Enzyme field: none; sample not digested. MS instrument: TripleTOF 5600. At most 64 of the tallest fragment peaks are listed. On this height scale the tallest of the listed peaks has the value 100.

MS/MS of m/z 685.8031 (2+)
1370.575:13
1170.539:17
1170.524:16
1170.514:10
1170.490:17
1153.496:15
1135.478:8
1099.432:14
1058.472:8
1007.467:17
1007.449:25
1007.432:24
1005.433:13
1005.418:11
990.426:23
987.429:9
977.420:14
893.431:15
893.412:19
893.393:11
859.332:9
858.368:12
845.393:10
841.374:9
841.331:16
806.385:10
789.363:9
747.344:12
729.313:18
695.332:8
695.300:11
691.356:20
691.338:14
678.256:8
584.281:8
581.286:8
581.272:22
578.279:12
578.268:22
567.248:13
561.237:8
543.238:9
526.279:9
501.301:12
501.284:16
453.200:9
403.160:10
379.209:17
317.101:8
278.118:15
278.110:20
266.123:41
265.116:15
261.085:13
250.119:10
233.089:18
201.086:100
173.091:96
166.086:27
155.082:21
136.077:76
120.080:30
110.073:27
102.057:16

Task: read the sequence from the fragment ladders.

Precursor m/z 685.8031 at 2+ works out to 1369.592 Da neutral mass.

y series read C-terminus first; origin at water plus a proton (19.018):
y1 166.086: +147.068 = F
y? 578.268: +412.182 = a gap that this step does not resolve
y? 691.356: +113.088 = L/I
y? 806.385: +115.029 = D
y? 893.412: +87.027 = S
y? 1007.467: +114.055 = N
y? 1170.524: +163.057 = Y
Remainder from the last y ion to MH+: 200.07 = a gap that could be A + E, or C + P

Start at 1.007 (a proton) and follow the b series from the N-terminus:
b2 201.086: +200.079 = a gap that could be A + E, or C + P
b? 1058.472: +857.386 = a gap that this step does not resolve
The last b ion falls 294.12 short of MH+ minus water, which corresponds to a gap that could be F + M(+15.99), or M + Y

The complement of y 578.268 lies 265.13 from b 1058.472: a gap that could be H + Q
The complement of y 166.086 lies 147.05 from b 1058.472: F

The steps fix [200.079 Da]YNSDL[265.13 Da]FF, where a mass stands for residues that they leave open. Each L may be isoleucine.

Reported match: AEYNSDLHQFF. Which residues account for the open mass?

200.079 Da is AE, whose residues add up to 200.080.
265.13 Da is HQ, whose residues add up to 265.117.
Total: 1369.594 Da calculated, 1369.592 Da from the precursor.

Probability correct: 99%
Annotation: 166.09 is y1; 578.27 is y4; 691.36 is y5; 806.39 is y6; 893.41 is y7; 1007.47 is y8; 1170.52 is y9; 201.09 is b2; 1058.47 is b9; 561.24 is y4-NH3; 789.36 is y6-NH3; 990.43 is y8-NH3; 1153.50 is y9-NH3; 173.09 is a2; 250.12 is int(YN-CO); 266.12 is int(HQ); 278.11 is int(YN); 379.21 is int(LHQ); 526.28 is int(LHQF); 102.06 is imm E; 110.07 is imm H; 120.08 is imm F; 136.08 is imm Y